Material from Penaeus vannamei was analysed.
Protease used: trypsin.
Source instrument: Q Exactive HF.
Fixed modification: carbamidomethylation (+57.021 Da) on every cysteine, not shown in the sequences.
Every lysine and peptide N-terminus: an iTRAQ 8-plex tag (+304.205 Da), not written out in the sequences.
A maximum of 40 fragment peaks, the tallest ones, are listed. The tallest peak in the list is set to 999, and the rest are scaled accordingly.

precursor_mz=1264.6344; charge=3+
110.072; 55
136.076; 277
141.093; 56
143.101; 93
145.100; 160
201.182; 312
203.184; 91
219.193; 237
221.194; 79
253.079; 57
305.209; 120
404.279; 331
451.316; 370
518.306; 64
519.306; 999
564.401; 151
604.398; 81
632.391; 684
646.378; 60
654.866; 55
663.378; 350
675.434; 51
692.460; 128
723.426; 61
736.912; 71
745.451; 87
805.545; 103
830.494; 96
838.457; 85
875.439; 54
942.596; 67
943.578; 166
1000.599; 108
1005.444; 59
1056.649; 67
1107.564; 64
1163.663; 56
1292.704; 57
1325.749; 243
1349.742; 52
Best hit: no peptide assigned
Precursor neutral mass: 3790.881 Da